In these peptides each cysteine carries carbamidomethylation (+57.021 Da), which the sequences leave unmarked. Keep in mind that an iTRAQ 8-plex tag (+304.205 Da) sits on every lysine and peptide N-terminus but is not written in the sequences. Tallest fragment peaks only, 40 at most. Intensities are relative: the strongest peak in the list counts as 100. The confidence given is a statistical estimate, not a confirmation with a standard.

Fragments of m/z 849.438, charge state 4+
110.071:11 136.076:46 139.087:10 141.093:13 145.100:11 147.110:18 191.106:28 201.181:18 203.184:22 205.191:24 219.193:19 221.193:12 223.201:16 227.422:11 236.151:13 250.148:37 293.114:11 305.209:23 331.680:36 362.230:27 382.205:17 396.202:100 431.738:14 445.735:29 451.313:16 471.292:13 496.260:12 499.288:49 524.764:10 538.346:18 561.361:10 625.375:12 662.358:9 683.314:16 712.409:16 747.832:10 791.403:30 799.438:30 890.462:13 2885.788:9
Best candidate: GHYEVTGSDDEAGKLQGSGVSSSSK - almost certain
Monoisotopic mass: 3393.7416 Da
Share of listed intensity explained: 70%
Backbone bonds with an ion: 14 of 24
Taxon: Capra hircus
Neutral mass: 3393.723 Da
Stretches of unproven order: S8-D10, A12-V20
Marked peaks:
  451.313 y1
  538.346 y2
  625.375 y3
  712.409 y4
  799.438 y5
  362.230 b1
  499.288 b2
  250.148 b2++
  662.358 b3
  331.680 b3++
  791.403 b4
  396.202 b4++
  890.462 b5
  445.735 b5++
  496.260 b6++
  524.764 b7++
  683.314 b10++
  747.832 b11++
  471.292 a2
  293.114 internal YE
  561.361 internal AGK
  110.071 immonium H
  136.076 immonium Y
  305.209 intact tag

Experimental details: Material from Capra hircus was analysed. The peptides come from proteins digested with trypsin. Spectra were acquired on Q Exactive HF.